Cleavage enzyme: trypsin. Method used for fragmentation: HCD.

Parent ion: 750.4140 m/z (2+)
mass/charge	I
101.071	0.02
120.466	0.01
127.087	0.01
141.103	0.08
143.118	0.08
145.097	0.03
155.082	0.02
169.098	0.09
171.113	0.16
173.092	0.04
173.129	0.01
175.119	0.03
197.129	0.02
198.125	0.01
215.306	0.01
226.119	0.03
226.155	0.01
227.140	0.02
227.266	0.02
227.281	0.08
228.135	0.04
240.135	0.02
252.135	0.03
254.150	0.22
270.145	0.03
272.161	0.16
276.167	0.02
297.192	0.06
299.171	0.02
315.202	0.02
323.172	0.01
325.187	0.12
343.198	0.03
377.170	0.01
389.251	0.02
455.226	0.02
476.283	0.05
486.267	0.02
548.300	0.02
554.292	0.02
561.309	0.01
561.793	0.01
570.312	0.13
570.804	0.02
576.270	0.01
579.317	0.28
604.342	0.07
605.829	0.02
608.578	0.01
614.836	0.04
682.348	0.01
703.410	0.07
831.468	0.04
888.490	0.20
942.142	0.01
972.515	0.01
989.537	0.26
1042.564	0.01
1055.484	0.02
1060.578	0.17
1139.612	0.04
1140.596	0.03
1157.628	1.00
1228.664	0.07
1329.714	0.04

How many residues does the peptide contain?
15 residues long.

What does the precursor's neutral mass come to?
1498.813 Da, i.e. (m/z − 1.00728) × 2.

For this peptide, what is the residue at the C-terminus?
That is arginine (R).

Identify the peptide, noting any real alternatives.
VATAPATGQVQSLTR
Confidence: confident, 99%

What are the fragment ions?
- 101.071: imm. Q
- 141.103: int. AP-28
- 143.118: a(2)
- 145.097: int. AT-28
- 155.082: int. AT-18
- 169.098: int. AP
- 171.113: b(2)
- 173.092: int. AT
- 175.119: y(1)
- 228.135: int. QV
- 240.135: int. APA
- 252.135: int. TAP-18
- 254.150: b(3)-18
- 270.145: int. TAP
- 272.161: b(3)
- 276.167: y(2)
- 315.202: a(4)
- 325.187: b(4)-18
- 343.198: b(4)
- 389.251: y(3)
- 455.226: int. PATGQ
- 476.283: y(4)
- 486.267: y(9)-18(2+)
- 554.292: int. PATGQV
- 570.312: y(11)-18(2+)
- 570.804: y(11)-17(2+)
- 579.317: y(11)(2+)
- 604.342: y(5)
- 605.829: y(12)-18(2+)
- 614.836: y(12)(2+)
- 703.410: y(6)
- 831.468: y(7)
- 888.490: y(8)
- 972.515: y(9)-17
- 989.537: y(9)
- 1042.564: y(10)-18
- 1060.578: y(10)
- 1139.612: y(11)-18
- 1140.596: y(11)-17
- 1157.628: y(11)
- 1228.664: y(12)
- 1329.714: y(13)